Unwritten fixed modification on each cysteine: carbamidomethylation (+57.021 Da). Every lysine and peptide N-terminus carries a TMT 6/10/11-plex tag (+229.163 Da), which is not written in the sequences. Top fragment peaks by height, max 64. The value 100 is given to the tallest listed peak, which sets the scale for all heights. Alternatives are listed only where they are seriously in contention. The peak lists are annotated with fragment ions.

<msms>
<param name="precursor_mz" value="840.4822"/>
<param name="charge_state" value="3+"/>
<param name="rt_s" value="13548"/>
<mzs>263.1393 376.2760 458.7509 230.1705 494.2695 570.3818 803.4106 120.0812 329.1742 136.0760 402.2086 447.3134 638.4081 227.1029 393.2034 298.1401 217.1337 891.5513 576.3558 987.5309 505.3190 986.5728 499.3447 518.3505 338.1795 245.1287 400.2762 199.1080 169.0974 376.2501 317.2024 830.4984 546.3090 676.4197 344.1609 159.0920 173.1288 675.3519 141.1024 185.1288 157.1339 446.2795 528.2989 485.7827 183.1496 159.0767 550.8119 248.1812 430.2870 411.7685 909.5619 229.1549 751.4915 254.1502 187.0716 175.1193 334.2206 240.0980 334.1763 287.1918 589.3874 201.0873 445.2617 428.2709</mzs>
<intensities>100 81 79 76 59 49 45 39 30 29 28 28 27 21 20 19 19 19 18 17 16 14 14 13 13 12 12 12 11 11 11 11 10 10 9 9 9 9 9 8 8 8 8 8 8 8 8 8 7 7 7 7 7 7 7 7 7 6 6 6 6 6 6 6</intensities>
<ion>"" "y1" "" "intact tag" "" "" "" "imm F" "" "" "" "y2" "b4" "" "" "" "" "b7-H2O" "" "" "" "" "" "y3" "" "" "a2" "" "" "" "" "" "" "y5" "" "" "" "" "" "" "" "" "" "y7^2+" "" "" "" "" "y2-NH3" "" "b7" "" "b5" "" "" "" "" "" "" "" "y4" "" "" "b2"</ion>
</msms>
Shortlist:
1. PTPLIASIAGSSQPFFSAAAK - 99%
PTMs: only the fixed ones
Molecular formula: C111[13C]8H189N25[15N]2O32
Monoisotopic mass: 2518.4201 Da
Error: +1.9 ppm
Matched intensity: 29%
Backbone bonds with an ion: 10 of 20
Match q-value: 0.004
Protein: Uncharacterized protein (EMIHUDRAFT_464287, R1C2U0)
Residues: 205-225
Precursor neutral mass: 2518.425 Da

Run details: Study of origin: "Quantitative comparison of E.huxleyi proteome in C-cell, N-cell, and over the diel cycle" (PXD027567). The sample under study is from Emiliania huxleyi. Cells sonicated in SDS buffer, FASP/on-filter tryptic digest, TMT labelling, C18 desalting; nanoLC (EASY-nLC 1000, C18, 4 h gradient) on Q Exactive HF. Protease: trypsin. Data were collected with HCD fragmentation on Q Exactive HF.